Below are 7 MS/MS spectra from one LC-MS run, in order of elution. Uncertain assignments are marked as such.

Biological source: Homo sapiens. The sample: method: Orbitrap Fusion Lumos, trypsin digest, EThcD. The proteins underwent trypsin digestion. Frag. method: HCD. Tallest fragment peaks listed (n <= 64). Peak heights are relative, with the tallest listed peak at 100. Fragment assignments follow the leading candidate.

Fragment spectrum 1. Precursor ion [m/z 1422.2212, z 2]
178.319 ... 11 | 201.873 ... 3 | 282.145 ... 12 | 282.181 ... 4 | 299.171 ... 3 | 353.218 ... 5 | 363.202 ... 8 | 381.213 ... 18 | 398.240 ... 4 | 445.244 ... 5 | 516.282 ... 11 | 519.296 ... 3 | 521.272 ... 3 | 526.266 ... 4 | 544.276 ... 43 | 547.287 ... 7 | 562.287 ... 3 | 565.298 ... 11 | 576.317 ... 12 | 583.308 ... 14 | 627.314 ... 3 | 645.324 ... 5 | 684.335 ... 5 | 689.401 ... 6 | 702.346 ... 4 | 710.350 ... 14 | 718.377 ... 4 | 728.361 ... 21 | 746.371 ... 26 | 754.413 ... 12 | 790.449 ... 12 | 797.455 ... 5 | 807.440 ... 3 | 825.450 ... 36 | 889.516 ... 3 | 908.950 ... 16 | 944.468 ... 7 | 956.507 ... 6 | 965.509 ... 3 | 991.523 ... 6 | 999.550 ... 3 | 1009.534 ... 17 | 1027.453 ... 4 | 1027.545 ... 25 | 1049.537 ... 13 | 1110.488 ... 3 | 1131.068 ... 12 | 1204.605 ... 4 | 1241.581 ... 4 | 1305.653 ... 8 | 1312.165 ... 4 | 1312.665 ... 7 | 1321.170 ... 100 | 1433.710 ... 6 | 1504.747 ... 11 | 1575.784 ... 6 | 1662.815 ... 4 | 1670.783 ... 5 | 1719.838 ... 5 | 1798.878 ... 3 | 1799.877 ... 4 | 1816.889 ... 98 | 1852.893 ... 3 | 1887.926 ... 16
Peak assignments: {"519.296": "y_4", "576.317": "y_5 +G", "689.401": "y_6 +L", "790.449": "y_7 +T", "889.516": "y_8 +V", "1204.605": "y_11 +N(-17.03)SM", "1305.653": "y_12 +T", "1433.710": "y_13 +Q", "1504.747": "y_14 +A", "1575.784": "y_15 +A", "1662.815": "y_16 +S", "1719.838": "y_17 +G", "1816.889": "y_18 +P", "908.950": "y_18++", "1887.926": "y_19 +A", "944.468": "y_19++", "1049.537": "y_21++ +PL", "1131.068": "y_22++ +Y", "1321.170": "y_26++", "583.308": "b_6", "746.371": "b_7 +Y", "956.507": "b_9 +PL", "1027.545": "b_10 +A", "1798.878": "y_18-H2O", "1799.877": "y_18-NH3", "1312.165": "y_26-H2O++", "1312.665": "y_26-NH3++", "282.145": "b_3-H2O", "565.298": "b_6-H2O", "728.361": "b_7-H2O", "1009.534": "b_10-H2O", "718.377": "a_7", "999.550": "a_10", "282.181": "int PLA", "381.213": "int PPSV", "445.244": "int YPLA", "544.276": "int PPSVY"}
Interpretation: TTPPSVYPLAPGSAAQTN(-17.03)SMVTLGC(+57.02)LVK (likely, 70%)

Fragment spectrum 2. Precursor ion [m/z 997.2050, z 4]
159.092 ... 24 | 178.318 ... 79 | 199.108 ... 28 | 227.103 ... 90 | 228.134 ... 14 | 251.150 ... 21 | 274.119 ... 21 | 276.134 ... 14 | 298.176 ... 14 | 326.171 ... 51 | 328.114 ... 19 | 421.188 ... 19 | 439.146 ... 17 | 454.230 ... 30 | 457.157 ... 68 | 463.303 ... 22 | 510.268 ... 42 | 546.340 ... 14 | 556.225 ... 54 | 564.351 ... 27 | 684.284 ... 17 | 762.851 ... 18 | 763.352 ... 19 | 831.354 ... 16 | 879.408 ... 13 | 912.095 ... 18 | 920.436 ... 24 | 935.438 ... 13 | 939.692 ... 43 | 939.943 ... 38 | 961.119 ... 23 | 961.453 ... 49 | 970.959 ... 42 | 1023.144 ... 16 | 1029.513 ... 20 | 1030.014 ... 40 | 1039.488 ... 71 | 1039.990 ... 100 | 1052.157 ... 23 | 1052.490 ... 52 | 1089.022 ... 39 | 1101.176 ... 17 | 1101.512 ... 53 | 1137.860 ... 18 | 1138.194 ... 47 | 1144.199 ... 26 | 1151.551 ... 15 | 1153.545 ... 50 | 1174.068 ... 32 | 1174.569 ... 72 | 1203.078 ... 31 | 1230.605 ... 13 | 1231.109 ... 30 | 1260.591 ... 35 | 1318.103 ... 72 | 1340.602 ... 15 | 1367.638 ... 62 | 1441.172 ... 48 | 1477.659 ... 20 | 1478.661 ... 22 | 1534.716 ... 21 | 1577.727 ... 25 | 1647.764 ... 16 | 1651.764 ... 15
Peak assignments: {"510.268": "y_4", "920.436": "y_15++", "970.959": "y_16++ +T", "1039.488": "y_17++ +H", "1089.022": "y_18++ +V", "1153.545": "y_19++ +E", "1203.078": "y_20++ +V", "1260.591": "y_21++ +D", "1318.103": "y_22++ +D", "1367.638": "y_23++ +V", "912.095": "y_23+++", "1441.172": "y_24++ +F", "961.119": "y_24+++", "1023.144": "y_25+++ +W", "1577.727": "y_26++ +S", "1052.157": "y_26+++", "1101.176": "y_27+++ +F", "328.114": "b_3 +DDP", "457.157": "b_4 +E", "556.225": "b_5 +V", "684.284": "b_6 +Q", "831.354": "b_7 +F", "1478.661": "b_25++", "439.146": "b_4-H2O", "199.108": "int PE-CO", "227.103": "int PE", "228.134": "int VQ", "274.119": "int SW", "276.134": "int QF", "326.171": "int PEV", "421.188": "int FSW", "454.230": "int PEVQ", "159.092": "immonium W", "961.453": "y_24+++ isotope", "1039.990": "y_17++ isotope", "1052.490": "y_26+++ isotope", "1101.512": "y_27+++ isotope"}
Interpretation: DDPEVQFSWFVDDVEVHTAQTQPREEQ(+0.98)FNSTFR isolated at M+1 (probable, 90%)
Backbone bonds with an ion: 18 of 32

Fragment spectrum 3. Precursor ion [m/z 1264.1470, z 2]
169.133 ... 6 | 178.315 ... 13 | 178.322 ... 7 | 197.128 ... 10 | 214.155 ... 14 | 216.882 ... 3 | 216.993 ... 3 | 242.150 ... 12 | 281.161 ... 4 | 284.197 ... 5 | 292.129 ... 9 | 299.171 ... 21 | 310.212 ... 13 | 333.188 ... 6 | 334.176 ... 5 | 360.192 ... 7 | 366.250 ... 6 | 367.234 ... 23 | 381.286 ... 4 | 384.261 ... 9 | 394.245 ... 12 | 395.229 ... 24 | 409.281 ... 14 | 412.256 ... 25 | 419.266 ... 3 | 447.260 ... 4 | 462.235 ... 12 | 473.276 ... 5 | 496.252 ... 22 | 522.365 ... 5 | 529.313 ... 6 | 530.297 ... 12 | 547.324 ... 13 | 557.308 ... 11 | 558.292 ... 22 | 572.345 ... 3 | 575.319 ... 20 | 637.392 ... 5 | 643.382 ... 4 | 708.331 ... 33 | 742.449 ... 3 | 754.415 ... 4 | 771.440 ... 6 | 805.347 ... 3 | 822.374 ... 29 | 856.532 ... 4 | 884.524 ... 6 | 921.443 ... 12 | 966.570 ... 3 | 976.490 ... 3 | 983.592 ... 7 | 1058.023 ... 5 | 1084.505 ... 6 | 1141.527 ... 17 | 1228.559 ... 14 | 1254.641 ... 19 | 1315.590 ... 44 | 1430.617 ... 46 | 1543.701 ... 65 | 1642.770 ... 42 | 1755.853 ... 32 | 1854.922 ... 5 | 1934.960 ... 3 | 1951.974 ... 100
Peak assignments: {"333.188": "y_3 +TGR", "496.252": "y_4 +Y", "708.331": "y_6 +PN(+0.98)", "822.374": "y_7 +N", "921.443": "y_8 +V", "1084.505": "y_9 +Y", "1141.527": "y_10 +G", "1228.559": "y_11 +S", "1315.590": "y_12 +S", "1430.617": "y_13 +D", "1543.701": "y_14 +I", "1642.770": "y_15 +V", "1755.853": "y_16 +L", "1854.922": "y_17 +V", "1951.974": "y_18 +P", "976.490": "y_18++", "1058.023": "y_19++ +Y", "242.150": "b_2 +QI", "299.171": "b_3 +G", "412.256": "b_4 +L", "575.319": "b_5 +Y", "771.440": "b_7 +PV", "884.524": "b_8 +L", "983.592": "b_9 +V", "805.347": "y_7-NH3", "1934.960": "y_18-NH3", "281.161": "b_3-H2O", "394.245": "b_4-H2O", "395.229": "b_4-NH3", "557.308": "b_5-H2O", "558.292": "b_5-NH3", "754.415": "b_7-NH3", "966.570": "b_9-NH3", "214.155": "a_2", "384.261": "a_4", "547.324": "a_5", "856.532": "a_8", "1254.641": "parent-H2O++", "169.133": "int PV-CO", "197.128": "int PV", "284.197": "int IGL", "310.212": "int PVL", "334.176": "int GLY", "360.192": "int YPV", "409.281": "int PVLV", "447.260": "int IGLY", "473.276": "int LYPV", "522.365": "int PVLVI", "637.392": "int PVLVID"}
Interpretation: QIGLYPVLVIDSSGYVNPN(+0.98)YTGR isolated at M+1 (probable, 90%)
Backbone bonds with an ion: 18 of 22 | Protein's organism: Homo sapiens

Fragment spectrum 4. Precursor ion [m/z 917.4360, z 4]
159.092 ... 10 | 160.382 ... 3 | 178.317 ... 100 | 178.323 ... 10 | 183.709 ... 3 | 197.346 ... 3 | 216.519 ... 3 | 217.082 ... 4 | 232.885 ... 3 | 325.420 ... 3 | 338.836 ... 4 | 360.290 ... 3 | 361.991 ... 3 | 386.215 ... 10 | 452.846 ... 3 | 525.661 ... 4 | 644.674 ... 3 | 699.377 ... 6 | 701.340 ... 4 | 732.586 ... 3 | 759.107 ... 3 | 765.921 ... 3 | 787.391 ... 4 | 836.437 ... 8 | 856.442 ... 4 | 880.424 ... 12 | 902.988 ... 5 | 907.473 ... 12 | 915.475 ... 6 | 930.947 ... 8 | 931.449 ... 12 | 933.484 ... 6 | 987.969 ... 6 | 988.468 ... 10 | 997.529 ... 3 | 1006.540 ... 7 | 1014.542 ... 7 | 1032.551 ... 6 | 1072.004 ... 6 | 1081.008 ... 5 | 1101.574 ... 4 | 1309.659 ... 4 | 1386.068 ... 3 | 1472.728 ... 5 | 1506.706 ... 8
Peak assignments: {"386.215": "y_3 +PNR", "699.377": "y_6 +EAL", "836.437": "y_7 +H", "907.473": "y_8 +A", "1006.540": "y_9 +V", "1309.659": "y_12 +TCV", "1472.728": "y_13 +Y", "787.391": "y_14++ +T", "880.424": "y_16++ +GE", "930.947": "y_17++ +T", "987.969": "y_18++ +N", "1081.008": "y_19++ +W", "933.484": "b_8", "1032.551": "b_9 +V", "1506.706": "b_13", "1072.004": "y_19-H2O++", "701.340": "b_6-H2O", "915.475": "b_8-H2O", "1014.542": "b_9-H2O", "1101.574": "b_10-H2O", "217.082": "int SE", "159.092": "immonium W", "931.449": "y_17++ isotope", "988.468": "y_18++ isotope"}
Interpretation: YFAHSILTVSEEEWNTGETYTCVVAHEALPNR (probable, 90%)
Precursor mass error: +1.4 ppm | Backbone bonds with an ion: 14 of 31 | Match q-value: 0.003 | Protein's organism: Homo sapiens

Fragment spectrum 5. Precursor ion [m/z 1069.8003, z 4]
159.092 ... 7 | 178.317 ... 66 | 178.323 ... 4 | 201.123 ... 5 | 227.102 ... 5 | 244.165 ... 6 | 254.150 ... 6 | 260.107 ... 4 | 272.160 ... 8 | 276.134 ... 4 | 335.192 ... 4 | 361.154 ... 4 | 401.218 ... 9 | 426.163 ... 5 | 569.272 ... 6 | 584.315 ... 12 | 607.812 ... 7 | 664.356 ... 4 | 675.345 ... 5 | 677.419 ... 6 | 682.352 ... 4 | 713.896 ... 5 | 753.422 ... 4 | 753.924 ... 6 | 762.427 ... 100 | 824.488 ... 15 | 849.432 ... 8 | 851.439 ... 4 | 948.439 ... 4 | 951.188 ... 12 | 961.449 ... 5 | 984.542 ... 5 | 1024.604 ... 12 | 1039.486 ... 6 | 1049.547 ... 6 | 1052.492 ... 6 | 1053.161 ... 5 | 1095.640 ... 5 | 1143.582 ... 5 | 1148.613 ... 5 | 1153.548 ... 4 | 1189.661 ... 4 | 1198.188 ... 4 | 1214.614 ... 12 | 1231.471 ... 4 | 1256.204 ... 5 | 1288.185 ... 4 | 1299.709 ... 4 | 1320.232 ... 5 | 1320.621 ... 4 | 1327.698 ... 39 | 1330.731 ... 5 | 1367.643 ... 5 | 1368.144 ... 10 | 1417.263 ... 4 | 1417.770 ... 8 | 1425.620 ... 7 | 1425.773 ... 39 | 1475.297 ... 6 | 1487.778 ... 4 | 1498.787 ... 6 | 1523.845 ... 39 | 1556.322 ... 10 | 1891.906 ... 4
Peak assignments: {"335.192": "y_3 +STK", "677.419": "y_6 +LTK", "824.488": "y_7 +F", "1024.604": "y_9 +SI", "1095.640": "y_10 +A", "713.896": "y_13++ +PSF", "1523.845": "y_14 +P", "762.427": "y_14++", "1198.188": "y_22++", "1425.773": "y_26++", "1475.297": "y_27++ +V", "272.160": "b_3 +GLT", "675.345": "b_6 +FQQ", "753.422": "y_14-H2O++", "1417.263": "y_26-NH3++", "254.150": "b_3-H2O", "401.218": "b_4-H2O", "1367.643": "b_25-NH3++", "244.165": "a_3", "201.123": "int SI", "260.107": "int C(+57.02)V", "276.134": "int FQ", "753.924": "y_14-H2O++ isotope", "1368.144": "b_25-NH3++ isotope", "1417.770": "y_26-NH3++ isotope"}
Interpretation: GLTFQQNASSMC(+57.02)VPDQDTAIRVFAIPPSFASIFLTKSTK isolated at M+2 (likely, 75%) or GLTFQQN(+0.98)ASSMC(+57.02)VPDQDTAIRVFAIPPSFASIFLTKSTK isolated at M+1 (unlikely, 15%)

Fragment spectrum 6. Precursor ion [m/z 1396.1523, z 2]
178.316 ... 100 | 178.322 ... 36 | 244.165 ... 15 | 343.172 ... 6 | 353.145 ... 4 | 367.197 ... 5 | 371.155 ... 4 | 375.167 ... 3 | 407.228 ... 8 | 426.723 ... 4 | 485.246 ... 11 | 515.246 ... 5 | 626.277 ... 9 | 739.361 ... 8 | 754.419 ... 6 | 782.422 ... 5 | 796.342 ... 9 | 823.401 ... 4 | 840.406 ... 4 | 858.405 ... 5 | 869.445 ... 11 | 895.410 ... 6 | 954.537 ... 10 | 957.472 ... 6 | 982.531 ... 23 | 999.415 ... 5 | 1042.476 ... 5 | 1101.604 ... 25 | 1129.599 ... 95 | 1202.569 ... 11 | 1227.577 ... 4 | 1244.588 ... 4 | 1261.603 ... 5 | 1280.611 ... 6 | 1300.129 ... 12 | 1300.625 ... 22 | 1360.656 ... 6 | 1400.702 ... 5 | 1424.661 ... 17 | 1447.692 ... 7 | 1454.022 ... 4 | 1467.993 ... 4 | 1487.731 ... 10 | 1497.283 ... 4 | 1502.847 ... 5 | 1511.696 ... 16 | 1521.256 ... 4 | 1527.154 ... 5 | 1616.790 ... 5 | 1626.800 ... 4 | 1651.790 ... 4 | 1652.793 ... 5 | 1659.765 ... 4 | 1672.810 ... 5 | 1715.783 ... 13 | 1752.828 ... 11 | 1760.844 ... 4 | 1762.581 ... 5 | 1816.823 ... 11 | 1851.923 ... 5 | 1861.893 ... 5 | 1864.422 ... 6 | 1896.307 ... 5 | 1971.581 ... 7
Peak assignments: {"796.342": "y_5", "895.410": "y_6 +V", "1042.476": "y_7 +F", "1424.661": "y_11", "1511.696": "y_12 +S", "1715.783": "y_14 +GF", "858.405": "y_14++", "1816.823": "y_15 +T", "1280.611": "b_12", "1360.656": "y_11-CH4SO", "1447.692": "y_12-CH4SO", "1651.790": "y_14-CH4SO", "1752.828": "y_15-CH4SO", "371.155": "b_4-H2O", "957.472": "b_9-H2O", "1652.793": "y_14-CH4SO isotope"}
Interpretation: ESATITC(+57.02)LVTGFSPADVFVQW(+31.99)M(+15.99)QR (unlikely, 35%)

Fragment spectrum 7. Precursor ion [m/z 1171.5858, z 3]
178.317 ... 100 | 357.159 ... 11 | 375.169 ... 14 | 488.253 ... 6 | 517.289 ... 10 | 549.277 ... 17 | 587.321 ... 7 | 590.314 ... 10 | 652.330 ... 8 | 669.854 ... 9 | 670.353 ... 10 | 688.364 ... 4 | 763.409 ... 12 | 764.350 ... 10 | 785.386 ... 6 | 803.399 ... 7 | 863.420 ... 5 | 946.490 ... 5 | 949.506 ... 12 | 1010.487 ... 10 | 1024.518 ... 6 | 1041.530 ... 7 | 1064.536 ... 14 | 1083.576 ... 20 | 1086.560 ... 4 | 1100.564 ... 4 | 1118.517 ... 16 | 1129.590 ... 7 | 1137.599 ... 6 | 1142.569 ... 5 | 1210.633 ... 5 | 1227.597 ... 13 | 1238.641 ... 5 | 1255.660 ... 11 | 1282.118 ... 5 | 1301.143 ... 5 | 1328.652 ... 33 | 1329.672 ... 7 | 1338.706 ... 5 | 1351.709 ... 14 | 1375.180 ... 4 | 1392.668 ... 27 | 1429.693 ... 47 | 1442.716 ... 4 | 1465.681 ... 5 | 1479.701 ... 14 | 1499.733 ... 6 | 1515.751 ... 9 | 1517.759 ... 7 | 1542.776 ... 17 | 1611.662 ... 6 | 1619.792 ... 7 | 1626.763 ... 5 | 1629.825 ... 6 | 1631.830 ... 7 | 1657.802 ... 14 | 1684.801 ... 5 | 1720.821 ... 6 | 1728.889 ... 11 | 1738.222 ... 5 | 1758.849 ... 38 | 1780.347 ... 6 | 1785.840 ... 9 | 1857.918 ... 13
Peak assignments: {"764.350": "y_5", "863.420": "y_6 +V", "1010.487": "y_7 +F", "1392.668": "y_11", "1479.701": "y_12 +S", "1626.763": "y_13 +F", "1041.530": "b_9", "1142.569": "b_10 +T", "1255.660": "b_11 +I", "1629.825": "b_14 +TC(+57.02)L", "1728.889": "b_15 +V", "1375.180": "b_25++", "946.490": "y_7-CH4SO", "1227.597": "y_21-H2O++", "1619.792": "y_28-NH3++", "1238.641": "b_11-NH3", "1338.706": "b_12-H2O", "669.854": "b_12-H2O++", "670.353": "b_12-NH3++", "1100.564": "b_20-H2O++", "357.159": "int ITC(+57.02)-H2O", "375.169": "int ITC(+57.02)", "488.253": "int ITC(+57.02)L"}
Interpretation: EQLNLRESATITC(+57.02)LVTGFSPADVFVQWM(+15.99)QR (unlikely, 35%) or EQLNLRESATITC(+57.02)LVTGFSPADVFVQW(+15.99)MQR (unlikely, 5%)